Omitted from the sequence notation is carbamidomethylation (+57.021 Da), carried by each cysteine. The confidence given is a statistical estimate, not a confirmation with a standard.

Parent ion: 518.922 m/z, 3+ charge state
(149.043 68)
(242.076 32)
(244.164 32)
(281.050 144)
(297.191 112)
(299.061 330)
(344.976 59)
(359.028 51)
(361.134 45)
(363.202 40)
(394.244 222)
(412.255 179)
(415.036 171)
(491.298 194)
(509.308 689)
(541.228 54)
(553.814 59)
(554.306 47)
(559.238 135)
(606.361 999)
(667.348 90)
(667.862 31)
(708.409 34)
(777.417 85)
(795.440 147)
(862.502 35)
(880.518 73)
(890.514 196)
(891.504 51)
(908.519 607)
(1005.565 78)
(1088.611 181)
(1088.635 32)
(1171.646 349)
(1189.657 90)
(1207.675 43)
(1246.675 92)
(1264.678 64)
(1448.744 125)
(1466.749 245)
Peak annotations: y2+ 244.16
Top candidate: M[+15.9949]IFKDDYPTSPPK, probability 60%
Observed mass: 1553.744 Da

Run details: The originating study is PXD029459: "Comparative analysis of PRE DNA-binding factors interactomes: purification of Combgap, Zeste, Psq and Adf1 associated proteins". organism=Drosophila melanogaster. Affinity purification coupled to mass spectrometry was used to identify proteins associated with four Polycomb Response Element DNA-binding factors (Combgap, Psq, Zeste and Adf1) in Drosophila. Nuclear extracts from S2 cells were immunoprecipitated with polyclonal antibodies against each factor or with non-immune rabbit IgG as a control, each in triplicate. Sample conditions: strain: S2 cells; material: nuclear extract; extract: immunoprecipitation eluate. enzyme=trypsin. Note that the instrument was Orbitrap Fusion Lumos.